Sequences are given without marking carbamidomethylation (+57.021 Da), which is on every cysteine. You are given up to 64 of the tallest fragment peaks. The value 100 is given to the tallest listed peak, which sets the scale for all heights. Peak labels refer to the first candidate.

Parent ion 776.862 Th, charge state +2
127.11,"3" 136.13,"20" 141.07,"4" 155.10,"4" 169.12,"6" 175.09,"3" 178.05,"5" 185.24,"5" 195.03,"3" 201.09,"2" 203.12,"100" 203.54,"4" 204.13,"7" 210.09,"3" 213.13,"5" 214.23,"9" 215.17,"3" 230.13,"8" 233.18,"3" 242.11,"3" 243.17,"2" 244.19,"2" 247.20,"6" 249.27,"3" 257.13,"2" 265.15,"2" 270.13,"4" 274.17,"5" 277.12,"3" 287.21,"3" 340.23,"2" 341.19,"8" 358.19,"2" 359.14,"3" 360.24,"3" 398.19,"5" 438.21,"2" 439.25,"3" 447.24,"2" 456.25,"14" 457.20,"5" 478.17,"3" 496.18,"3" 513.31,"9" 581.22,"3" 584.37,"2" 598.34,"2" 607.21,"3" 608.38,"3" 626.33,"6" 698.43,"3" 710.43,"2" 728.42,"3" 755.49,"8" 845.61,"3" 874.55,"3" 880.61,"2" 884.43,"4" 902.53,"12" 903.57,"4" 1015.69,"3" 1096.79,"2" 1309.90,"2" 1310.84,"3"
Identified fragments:
| m/z | ion |
|---|---|
| 127.11 | a2 |
| 136.13 | imm. Y |
| 155.10 | b2 |
| 203.12 | y2 |
| 242.11 | a3 |
| 270.13 | b3 |
| 274.17 | y3 |
| 398.19 | b4 |
| 496.18 | b5-NH3 |
| 513.31 | b5 |
| 598.34 | a6 |
| 626.33 | b6 |
| 755.49 | b7 |
| 884.43 | b8-H2O |
| 902.53 | b8 |
| 903.57 | b8 iso1 |
Proposed peptide: GPDQDIEFIYTAPS
Probability correct: 99%
PTMs: none | Intensity explained: 52% | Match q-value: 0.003 | Observed mass: 1551.709 Da | Peptide ends: one end was not made by the enzyme

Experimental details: Proteolysis was carried out with trypsin. Fragmentation type: HCD. MS2 resolution: low (0.5 m/z tolerance).